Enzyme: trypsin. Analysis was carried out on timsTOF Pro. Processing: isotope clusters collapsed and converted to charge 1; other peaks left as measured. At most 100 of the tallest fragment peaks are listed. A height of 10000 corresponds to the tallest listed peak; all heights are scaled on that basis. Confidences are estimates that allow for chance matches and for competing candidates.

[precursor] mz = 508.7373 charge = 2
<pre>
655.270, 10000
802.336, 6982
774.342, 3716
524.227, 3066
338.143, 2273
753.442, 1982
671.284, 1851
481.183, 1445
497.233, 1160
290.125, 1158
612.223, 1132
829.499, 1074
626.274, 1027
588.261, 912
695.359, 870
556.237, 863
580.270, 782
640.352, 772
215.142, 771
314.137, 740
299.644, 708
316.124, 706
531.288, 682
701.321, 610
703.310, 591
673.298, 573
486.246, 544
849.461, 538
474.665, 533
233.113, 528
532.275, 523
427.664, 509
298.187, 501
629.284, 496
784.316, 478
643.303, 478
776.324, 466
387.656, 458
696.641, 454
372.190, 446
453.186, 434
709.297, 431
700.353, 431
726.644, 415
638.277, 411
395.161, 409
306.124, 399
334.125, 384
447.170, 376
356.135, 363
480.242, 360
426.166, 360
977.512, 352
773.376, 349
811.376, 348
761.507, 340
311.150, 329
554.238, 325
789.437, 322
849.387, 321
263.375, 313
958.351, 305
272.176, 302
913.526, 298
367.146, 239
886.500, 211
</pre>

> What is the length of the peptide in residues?
Residues: 8.

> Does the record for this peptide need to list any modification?
No modifications to list.

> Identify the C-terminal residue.
Valine [V].

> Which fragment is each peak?
b5 at 655.270, b6 at 802.336, a6 at 774.342, b4 at 524.227, b3 at 338.143, y2 at 215.142, b6-H2O at 784.316, int EWM at 447.170

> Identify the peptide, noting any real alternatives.
AHEWMFPV (very likely, 95%)

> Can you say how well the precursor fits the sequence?
The calculated value is m/z 508.7366, and the resulting error is +1.4 ppm.